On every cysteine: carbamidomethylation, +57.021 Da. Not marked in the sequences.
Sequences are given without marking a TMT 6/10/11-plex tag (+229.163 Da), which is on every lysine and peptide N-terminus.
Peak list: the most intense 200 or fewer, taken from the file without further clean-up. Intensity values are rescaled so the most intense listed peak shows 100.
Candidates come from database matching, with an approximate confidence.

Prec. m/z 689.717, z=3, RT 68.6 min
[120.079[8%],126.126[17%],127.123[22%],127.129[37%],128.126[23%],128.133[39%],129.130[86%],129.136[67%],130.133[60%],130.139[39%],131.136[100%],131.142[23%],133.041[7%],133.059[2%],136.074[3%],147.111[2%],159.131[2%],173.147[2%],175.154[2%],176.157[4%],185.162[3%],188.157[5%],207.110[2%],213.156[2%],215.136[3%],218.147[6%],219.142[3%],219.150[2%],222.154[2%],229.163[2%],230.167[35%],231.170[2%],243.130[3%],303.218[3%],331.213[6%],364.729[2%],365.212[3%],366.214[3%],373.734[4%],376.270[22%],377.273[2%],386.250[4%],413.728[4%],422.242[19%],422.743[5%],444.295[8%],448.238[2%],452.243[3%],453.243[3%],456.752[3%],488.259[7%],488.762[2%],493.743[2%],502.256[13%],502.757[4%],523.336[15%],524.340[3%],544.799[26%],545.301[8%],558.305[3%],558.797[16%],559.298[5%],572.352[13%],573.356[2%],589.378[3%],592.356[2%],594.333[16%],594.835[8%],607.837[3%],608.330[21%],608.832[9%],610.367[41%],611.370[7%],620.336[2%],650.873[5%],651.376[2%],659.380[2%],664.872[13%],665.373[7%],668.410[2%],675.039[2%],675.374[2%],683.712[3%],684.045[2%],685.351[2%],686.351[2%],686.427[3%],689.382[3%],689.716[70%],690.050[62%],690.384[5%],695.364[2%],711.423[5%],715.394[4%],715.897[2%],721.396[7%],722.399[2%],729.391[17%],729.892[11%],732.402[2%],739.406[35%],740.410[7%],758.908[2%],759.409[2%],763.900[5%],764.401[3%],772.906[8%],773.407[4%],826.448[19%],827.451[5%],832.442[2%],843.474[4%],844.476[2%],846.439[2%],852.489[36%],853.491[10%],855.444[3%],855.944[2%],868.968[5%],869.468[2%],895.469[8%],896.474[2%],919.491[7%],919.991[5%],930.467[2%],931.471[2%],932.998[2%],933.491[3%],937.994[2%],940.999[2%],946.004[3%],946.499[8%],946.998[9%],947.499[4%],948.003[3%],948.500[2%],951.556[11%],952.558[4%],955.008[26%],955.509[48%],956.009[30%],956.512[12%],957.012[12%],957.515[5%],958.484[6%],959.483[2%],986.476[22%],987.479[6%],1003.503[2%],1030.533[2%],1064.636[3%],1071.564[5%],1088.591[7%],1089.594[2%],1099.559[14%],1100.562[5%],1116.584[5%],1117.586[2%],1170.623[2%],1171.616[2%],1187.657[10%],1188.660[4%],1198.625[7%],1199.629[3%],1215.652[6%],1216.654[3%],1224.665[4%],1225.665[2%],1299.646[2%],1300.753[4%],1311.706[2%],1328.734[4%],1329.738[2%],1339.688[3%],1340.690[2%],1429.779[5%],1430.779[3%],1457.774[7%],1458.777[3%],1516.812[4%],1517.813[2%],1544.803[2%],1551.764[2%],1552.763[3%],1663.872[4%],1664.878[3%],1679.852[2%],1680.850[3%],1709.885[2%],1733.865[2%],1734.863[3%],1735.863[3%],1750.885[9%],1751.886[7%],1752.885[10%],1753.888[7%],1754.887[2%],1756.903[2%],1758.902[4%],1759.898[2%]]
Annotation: 131.136 reporter, 129.130 reporter, 689.716 precursor+++, 129.136 reporter, 690.050 precursor+++ iso1, 130.133 reporter, 610.367 y3, 130.139 reporter, 128.133 reporter, 127.129 reporter, 852.489 y5, 739.406 y4, 230.167 tag ion, 128.126 reporter, 131.142 reporter, 127.123 reporter, 376.270 y1, 986.476 b6-NH3, 608.330 b8++, 826.448 b5-NH3, 422.242 b5++, 126.126 reporter, 729.391 b10++, 558.797 b7++, 523.336 y2, 1099.559 b7-NH3, 502.256 b6++, 572.352 b3, 664.872 b9++, 729.892 b10++ iso1, 951.556 y6, 1187.657 a8, 853.491 y5 iso1, 608.832 b8++ iso1, 772.906 b11++, 444.295 b2, 120.079 imm(F), 1457.774 b10, 721.396 y4-H2O, 133.041 imm(C(cam)), 611.370 y3 iso1, 740.410 y4 iso1, 665.373 b9++ iso1, 1198.625 b8-NH3, 1088.591 a7, 331.213 b1, 1215.652 b8, 987.479 b6-NH3 iso1, 690.384 precursor+++ iso2, 1116.584 b7, 827.451 b5-NH3 iso1, 1429.779 a10, 711.423 b4-NH3, 559.298 b7++ iso1, 763.900 b11-H2O++, 1100.562 b7-NH3 iso1, 868.968 y12++, 422.743 b5++ iso1, 843.474 b5, 502.757 b6++ iso1, 413.728 b5-NH3++, 773.407 b11++ iso1, 1188.660 a8 iso1, 1328.734 b9, 1224.665 y8, 1516.812 a11, 952.558 y6 iso1, 1199.629 b8-NH3 iso1, 243.130 internal LE, 1064.636 y7, 1458.777 b10 iso1, 185.162 internal LV-CO, 1216.654 b8 iso1, 524.340 y2 iso1, 215.136 internal LE-CO, 303.218 a1, 683.712 precursor-H2O+++, 764.401 b11-H2O++ iso1, 1430.779 a10 iso1, 1339.688 y9, 364.729 b4++, 493.743 b6-NH3++, 684.045 precursor-H2O+++ iso1, 1089.594 a7 iso1, 1544.803 b11, 1003.503 b6, 213.156 internal LV, 1225.665 y8 iso1, 869.468 y12++ iso1, 1117.586 b7 iso1, 1517.813 a11 iso1, 722.399 y4-H2O iso1, 844.476 b5 iso1, 377.273 y1 iso1, 573.356 b3 iso1, 231.170 tag ion iso1, 1329.738 b9 iso1, 592.356 y3-H2O, 846.439 b12++, 1311.706 b9-NH3, 1340.690 y9 iso1
Peptide: TLQRDCLVLESFK
Est. probability: 99%
Modifications: only the fixed ones
Chemical formula: C86[13C]8H157N21[15N]2O26S
Share of listed intensity explained: 73%
Cleavages seen: 12 of 12
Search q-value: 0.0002
From protein: Phosphatidylinositol 4-phosphate 5-kinase type-1 gamma (Pip5k1c, O70161)
Protein's organism: Mus musculus
Stretches of unproven order: none

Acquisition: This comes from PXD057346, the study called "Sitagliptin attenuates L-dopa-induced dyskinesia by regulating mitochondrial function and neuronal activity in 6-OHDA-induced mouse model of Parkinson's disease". organism=Mus musculus. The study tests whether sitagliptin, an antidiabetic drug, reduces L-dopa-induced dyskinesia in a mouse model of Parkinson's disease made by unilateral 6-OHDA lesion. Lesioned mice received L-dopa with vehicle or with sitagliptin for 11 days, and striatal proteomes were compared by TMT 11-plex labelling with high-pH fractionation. Experimental condition: run type: fraction series; material: striatum; mixed conditions: vehicle + L-dopa and sitagliptin + L-dopa; fraction: fraction 09. Digested with trypsin. The instrument was Orbitrap Exploris 240, and the fragmentation method was HCD.